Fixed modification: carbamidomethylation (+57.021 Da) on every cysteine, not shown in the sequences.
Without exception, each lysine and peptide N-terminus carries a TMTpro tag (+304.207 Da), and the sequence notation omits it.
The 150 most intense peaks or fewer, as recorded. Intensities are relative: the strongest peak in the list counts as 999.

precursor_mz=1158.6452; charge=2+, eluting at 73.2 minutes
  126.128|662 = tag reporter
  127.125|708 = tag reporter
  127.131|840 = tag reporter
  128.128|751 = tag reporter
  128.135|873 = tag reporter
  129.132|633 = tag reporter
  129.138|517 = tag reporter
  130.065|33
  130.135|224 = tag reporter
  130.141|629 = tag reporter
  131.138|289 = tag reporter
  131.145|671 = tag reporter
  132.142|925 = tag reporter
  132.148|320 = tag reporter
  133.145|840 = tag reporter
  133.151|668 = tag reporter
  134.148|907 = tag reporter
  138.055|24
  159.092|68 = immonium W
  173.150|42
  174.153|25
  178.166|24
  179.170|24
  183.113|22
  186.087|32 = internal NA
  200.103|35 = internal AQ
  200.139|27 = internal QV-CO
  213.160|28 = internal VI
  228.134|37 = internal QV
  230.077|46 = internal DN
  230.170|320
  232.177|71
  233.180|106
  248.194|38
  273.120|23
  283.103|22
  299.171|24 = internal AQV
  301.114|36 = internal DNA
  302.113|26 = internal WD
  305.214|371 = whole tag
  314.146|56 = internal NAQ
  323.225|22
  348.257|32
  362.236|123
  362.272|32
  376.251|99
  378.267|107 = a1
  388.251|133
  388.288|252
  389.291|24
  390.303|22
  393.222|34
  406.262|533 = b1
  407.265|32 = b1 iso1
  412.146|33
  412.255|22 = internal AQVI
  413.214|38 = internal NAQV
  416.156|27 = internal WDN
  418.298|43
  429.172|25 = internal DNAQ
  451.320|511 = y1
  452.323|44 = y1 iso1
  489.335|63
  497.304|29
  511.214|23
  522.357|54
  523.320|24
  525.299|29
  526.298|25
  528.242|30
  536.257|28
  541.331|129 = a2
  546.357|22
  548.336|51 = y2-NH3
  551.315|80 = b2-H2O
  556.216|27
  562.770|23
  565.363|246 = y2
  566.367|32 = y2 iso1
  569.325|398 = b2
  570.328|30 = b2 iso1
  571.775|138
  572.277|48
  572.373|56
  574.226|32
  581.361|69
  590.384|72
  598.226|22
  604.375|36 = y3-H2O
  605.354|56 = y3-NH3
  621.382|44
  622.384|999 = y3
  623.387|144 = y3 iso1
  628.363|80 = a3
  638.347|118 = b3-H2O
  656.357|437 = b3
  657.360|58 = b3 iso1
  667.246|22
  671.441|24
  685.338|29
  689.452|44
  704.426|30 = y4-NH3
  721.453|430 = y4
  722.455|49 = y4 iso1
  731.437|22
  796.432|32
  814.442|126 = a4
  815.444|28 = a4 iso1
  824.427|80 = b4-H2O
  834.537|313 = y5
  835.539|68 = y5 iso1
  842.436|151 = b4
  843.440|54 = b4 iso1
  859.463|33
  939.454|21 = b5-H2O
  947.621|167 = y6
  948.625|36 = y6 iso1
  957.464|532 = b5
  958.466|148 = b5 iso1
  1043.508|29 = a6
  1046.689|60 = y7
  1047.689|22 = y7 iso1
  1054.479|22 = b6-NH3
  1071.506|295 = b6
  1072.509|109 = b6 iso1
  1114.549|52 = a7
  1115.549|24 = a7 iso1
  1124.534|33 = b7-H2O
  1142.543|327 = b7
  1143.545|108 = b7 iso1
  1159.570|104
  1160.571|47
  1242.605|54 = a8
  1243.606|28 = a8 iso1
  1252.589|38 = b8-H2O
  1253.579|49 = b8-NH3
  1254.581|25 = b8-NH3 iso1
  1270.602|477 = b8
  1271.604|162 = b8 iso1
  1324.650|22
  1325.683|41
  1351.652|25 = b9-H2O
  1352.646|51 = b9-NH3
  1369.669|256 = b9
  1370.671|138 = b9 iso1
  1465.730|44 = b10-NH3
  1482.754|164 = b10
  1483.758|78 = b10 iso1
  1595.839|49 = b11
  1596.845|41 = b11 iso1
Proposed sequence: TYSWDNAQVILVGNK
Certainty: medium
Alternatives: TYSWDNAQVLLVGNK (very low)
The sequence fits with Ile and with Leu.

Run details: The sample analysed here came from Rattus norvegicus. Proteolysis was carried out with trypsin. Fragmentation by HCD; spectra measured on Orbitrap Fusion.